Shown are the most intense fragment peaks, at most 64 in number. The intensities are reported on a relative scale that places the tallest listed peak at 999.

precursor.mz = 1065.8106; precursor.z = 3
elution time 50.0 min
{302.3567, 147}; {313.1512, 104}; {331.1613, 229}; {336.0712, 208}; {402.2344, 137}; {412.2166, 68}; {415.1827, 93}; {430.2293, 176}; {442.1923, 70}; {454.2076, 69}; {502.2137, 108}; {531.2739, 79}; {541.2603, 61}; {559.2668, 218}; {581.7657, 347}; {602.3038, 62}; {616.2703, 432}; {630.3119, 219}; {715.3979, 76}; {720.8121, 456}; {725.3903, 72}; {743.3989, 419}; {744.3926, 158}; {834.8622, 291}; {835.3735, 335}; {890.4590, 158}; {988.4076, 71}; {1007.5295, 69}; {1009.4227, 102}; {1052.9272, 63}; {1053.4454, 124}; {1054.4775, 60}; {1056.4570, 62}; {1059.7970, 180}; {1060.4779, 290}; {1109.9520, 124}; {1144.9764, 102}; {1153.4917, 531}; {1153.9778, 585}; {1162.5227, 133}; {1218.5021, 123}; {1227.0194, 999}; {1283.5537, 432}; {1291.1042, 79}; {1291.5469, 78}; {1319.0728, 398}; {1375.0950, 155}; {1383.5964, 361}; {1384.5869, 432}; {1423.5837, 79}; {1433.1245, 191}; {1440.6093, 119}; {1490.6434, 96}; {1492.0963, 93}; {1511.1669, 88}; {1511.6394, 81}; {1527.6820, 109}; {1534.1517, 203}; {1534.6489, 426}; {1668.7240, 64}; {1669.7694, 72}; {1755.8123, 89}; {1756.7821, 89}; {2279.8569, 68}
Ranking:
  KSDVEAIFSNSSFDLDYDFQRDYYDR [firm]
Calculated mass: 3194.4105 Da; Mass error: -0.2 ppm; Bond coverage: 16 of 25; Species: Homo sapiens; Order taken from the database: S12-D14, L15-D16, Y17-D18, F19-D22, Y23-D25
Assignments:
{302.3567, 147} "?"; {313.1512, 104} "b3-H2O"; {331.1613, 229} "b3"; {336.0712, 208} "?"; {402.2344, 137} "a4"; {412.2166, 68} "b4-H2O"; {415.1827, 93} "internal-DVEA"; {430.2293, 176} "b4"; {442.1923, 70} "?"; {454.2076, 69} "?"; {502.2137, 108} "?"; {531.2739, 79} "a5"; {541.2603, 61} "b5-H2O"; {559.2668, 218} "b5"; {581.7657, 347} "y8²⁺"; {602.3038, 62} "?"; {616.2703, 432} "y4"; {630.3119, 219} "b6"; {715.3979, 76} "a7"; {720.8121, 456} "y10²⁺"; {725.3903, 72} "b7-H2O"; {743.3989, 419} "b7"; {744.3926, 158} "?"; {834.8622, 291} "y12²⁺"; {835.3735, 335} "?"; {890.4590, 158} "b8"; {988.4076, 71} "?"; {1007.5295, 69} "?"; {1009.4227, 102} "y15²⁺"; {1052.9272, 63} "y16²⁺"; {1053.4454, 124} "?"; {1054.4775, 60} "?"; {1056.4570, 62} "?"; {1059.7970, 180} "prec-H2O³⁺"; {1060.4779, 290} "?"; {1109.9520, 124} "y17²⁺"; {1144.9764, 102} "y18-NH3²⁺"; {1153.4917, 531} "y18²⁺"; {1153.9778, 585} "?"; {1162.5227, 133} "y8"; {1218.5021, 123} "y19-NH3²⁺"; {1227.0194, 999} "y19²⁺"; {1283.5537, 432} "y20²⁺"; {1291.1042, 79} "?"; {1291.5469, 78} "?"; {1319.0728, 398} "y21²⁺"; {1375.0950, 155} "y22-NH3²⁺"; {1383.5964, 361} "y22²⁺"; {1384.5869, 432} "?"; {1423.5837, 79} "y10-NH3"; {1433.1245, 191} "y23²⁺"; {1440.6093, 119} "y10"; {1490.6434, 96} "y24²⁺"; {1492.0963, 93} "?"; {1511.1669, 88} "b25²⁺"; {1511.6394, 81} "?"; {1527.6820, 109} "b14"; {1534.1517, 203} "y25²⁺"; {1534.6489, 426} "y25²⁺ iso1"; {1668.7240, 64} "y12"; {1669.7694, 72} "?"; {1755.8123, 89} "b16"; {1756.7821, 89} "?"; {2279.8569, 68} "?"

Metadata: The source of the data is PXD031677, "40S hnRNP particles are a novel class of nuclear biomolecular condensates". The sample originates from Homo sapiens. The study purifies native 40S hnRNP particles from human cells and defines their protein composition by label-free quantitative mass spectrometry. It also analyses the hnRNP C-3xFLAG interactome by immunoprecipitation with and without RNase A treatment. Peptides were generated by digestion with trypsin.